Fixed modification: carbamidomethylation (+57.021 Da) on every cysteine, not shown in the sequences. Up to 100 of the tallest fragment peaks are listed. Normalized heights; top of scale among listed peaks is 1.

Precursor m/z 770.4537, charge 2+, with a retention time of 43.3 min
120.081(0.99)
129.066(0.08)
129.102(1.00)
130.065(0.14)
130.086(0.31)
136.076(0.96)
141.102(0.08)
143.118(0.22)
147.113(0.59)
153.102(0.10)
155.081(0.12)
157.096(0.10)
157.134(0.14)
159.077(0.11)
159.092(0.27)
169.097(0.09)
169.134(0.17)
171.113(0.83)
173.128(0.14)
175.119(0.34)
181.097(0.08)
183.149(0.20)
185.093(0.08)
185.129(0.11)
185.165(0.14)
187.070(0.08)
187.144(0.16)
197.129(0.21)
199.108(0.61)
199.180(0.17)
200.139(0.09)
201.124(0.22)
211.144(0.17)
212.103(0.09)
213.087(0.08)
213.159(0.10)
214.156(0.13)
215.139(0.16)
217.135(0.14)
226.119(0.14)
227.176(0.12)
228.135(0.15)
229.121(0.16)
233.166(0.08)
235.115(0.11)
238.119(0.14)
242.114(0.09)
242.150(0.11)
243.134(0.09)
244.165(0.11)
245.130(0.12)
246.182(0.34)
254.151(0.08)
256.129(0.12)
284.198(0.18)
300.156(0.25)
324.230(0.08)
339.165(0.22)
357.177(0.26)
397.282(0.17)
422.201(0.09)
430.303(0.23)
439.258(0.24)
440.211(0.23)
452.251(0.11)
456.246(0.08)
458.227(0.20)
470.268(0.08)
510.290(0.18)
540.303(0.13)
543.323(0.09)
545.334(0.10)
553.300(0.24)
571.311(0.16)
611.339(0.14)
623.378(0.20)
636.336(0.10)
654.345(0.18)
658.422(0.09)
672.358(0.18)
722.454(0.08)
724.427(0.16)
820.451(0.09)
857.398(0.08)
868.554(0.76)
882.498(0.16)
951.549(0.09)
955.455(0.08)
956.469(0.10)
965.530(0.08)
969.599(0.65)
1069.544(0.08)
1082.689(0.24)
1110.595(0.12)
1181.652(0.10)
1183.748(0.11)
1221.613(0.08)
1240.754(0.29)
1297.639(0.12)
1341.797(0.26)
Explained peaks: {"129.102": "y1-H2O", "171.113": "a2", "868.554": "y8", "969.599": "y9", "199.108": "b2", "147.113": "y1", "246.182": "y2", "130.086": "y1-NH3", "1240.754": "y12", "357.177": "b4", "1341.797": "y13", "300.156": "b3", "439.258": "int(PLLD)", "553.300": "b6-H2O", "1082.689": "y10", "440.211": "b5-H2O", "430.303": "y4", "339.165": "b4-H2O", "458.227": "b5", "623.378": "int(PLLDAI)", "510.290": "int(PLLDA)", "654.345": "b7-H2O", "672.358": "b7", "284.198": "int(AIV)", "571.311": "b6", "882.498": "b9", "238.119": "int(PTG-H2O)", "256.129": "int(PTG)", "1110.595": "b11", "1183.748": "y11", "545.334": "y5", "1181.652": "b12", "658.422": "y6", "181.097": "b2-H2O", "324.230": "int(PLL)"}
Interpretation: TPTGTITPLLDAIVK
Confidence: almost certain
Alternatives: none found
PTMs: none
Chemical formula: C70H122N16O22
Precursor mass error: +0.6 ppm
Explained intensity: 50%
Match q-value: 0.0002
Residues the ladder does not order: T1-P2, P8-L9

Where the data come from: Cleavage enzyme: trypsin. The peptide ions were fragmented by HCD; the mass spectrometer was Q Exactive HF.